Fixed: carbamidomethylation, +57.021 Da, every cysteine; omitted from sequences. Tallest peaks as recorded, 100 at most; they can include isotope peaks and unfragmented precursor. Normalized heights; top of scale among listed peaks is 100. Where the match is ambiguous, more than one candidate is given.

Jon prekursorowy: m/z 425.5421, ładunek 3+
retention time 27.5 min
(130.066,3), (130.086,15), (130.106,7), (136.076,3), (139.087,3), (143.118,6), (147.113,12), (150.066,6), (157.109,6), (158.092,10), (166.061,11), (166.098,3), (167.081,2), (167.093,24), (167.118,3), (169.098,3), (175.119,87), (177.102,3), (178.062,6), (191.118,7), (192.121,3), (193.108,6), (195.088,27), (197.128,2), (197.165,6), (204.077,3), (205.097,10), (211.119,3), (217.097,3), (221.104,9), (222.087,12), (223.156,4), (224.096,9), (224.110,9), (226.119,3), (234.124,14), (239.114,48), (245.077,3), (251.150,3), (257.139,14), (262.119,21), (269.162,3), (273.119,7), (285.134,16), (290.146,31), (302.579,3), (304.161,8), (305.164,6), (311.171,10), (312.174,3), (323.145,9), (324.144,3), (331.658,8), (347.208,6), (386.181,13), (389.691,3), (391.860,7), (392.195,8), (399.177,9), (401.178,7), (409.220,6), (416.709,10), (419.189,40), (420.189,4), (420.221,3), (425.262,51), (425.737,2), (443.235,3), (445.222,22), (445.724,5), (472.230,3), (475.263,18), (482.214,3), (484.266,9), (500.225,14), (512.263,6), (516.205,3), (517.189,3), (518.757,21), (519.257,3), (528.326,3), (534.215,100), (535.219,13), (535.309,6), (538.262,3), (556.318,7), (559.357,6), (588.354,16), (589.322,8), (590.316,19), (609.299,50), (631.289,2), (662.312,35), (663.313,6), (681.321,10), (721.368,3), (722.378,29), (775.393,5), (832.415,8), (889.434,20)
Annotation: y1 +R = 175.119 | y2 +D = 290.146 | y3 +E = 419.189 | y4 +D = 534.215 | y5 +K = 662.312 | y5 2+ = 331.658 | y6 +L = 775.393 | y7 +G = 832.415 | y7 2+ = 416.709 | y8 +G = 889.434 | y8 2+ = 445.222 | y9 2+ +F = 518.757 | y10 3+ +H = 391.860 | b2 +TH = 239.114 | b3 +F = 386.181 | b5 +GG = 500.225 | y1-H2O = 157.109 | y1-NH3 = 158.092 | y2-NH3 = 273.119 | y3-H2O = 401.178 | y4-H2O = 516.205 | y4-NH3 = 517.189 | y5-NH3 2+ = 323.145 | b2-H2O = 221.104 | b5-H2O = 482.214 | a2 = 211.119 | a5 = 472.230 | internal FG-CO = 177.102 | internal FG = 205.097 | internal DE = 245.077 | internal HF-CO = 257.139 | internal FGG = 262.119 | internal HF = 285.134 | internal HFGG = 399.177 | y10 3+ iso1 = 392.195 | y3 iso1 = 420.189 | y8 2+ iso1 = 445.724 | y9 2+ iso1 = 519.257 | y4 iso1 = 535.219 | y5 iso1 = 663.313
Best hit: THFGGLKDEDR (prob. 0.99)
Modified residues: none | Formula: C54H83N17O19 | Share of listed intensity explained: 55% | Bonds covered: 10 of 10 | Stretches of unproven order: none

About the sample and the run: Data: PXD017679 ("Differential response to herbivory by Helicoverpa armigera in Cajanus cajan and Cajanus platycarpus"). The sample analysed here came from Cajanus cajan. Sample conditions: material: leaf. The protease here was trypsin. Note that the instrument was Q Exactive HF.